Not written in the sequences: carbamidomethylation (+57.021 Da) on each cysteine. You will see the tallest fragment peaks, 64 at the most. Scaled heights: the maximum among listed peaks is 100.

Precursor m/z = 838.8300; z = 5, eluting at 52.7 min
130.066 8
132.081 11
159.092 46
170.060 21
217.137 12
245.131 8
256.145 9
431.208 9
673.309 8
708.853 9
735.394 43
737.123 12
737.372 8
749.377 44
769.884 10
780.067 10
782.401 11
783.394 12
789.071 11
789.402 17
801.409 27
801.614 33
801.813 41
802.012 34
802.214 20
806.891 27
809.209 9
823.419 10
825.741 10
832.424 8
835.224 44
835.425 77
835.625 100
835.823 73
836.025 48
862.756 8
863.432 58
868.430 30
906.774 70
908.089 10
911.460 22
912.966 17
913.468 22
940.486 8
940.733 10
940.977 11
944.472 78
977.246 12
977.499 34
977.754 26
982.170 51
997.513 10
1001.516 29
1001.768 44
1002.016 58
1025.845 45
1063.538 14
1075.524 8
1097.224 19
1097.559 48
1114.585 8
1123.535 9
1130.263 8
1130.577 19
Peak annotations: 159.092 imm. W; 245.131 internal-PF; 256.145 a2; 431.208 b3; 673.309 b5; 749.377 y13 2+; 783.394 b6-H2O; 789.071 b19 3+; 789.402 b19 3+ M+1; 801.409 b6; 806.891 y14 2+; 825.741 y21 3+; 835.224 precursor-NH3 5+; 835.425 precursor-NH3 5+ M+1; 835.625 precursor-NH3 5+ M+2; 835.823 precursor-NH3 5+ M+3; 863.432 y15 2+; 868.430 y22 3+; 906.774 y23 3+; 911.460 y8; 912.966 y16 2+; 913.468 y16 2+ M+1; 944.472 y24 3+; 982.170 y25 3+; 1001.516 b8; 1025.845 y26 3+; 1063.538 y27 3+; 1097.224 y28 3+; 1097.559 y28 3+ M+1; 1123.535 y10
Candidates:
  WPFNQKVTLMLLDQNNREHVIDAFRPDVTSSSFQR at M+1 | very likely, 85%
  something unlisted | long shot, 15%
Formula: C186H286N54O55S; Explained intensity: 62%; Cleavages seen: 17 of 34; Residues whose order the peaks leave open: W1-F3, N4-Q5, N15-H19, A23-R25, P26-D27, V28-R35

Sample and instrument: Derived from Homo sapiens. The protein sample was treated with trypsin for digestion. Precursor fragmentation: HCD.